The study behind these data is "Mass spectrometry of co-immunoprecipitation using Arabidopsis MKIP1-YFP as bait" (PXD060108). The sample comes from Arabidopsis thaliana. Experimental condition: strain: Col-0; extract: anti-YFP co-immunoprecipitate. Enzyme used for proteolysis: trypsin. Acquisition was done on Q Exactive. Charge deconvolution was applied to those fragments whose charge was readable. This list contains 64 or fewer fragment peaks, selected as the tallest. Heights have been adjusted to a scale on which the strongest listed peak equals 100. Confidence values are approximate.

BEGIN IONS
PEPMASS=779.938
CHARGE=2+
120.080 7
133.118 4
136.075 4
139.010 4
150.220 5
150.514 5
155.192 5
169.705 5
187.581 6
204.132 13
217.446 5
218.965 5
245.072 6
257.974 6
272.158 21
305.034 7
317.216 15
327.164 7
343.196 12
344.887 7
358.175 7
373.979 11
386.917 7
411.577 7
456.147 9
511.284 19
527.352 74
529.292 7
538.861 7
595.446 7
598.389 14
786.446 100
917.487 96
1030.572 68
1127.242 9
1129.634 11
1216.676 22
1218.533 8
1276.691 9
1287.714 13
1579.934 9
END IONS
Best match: SALASVIMGMAPILGK - 99%
Mods: none
Molecular formula: C69H123N17O19S2
Calculated mass: 1557.8623 Da
Bond coverage: 10 of 15
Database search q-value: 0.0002
Taxon: Arabidopsis thaliana
Explained peaks: 204.132 is y2, 272.158 is b3, 317.216 is y3, 343.196 is b4, 511.284 is b6-H2O, 527.352 is y5, 529.292 is b6, 598.389 is y6, 786.446 is y8, 917.487 is y9, 1030.572 is y10, 1129.634 is y11, 1216.676 is y12, 1287.714 is y13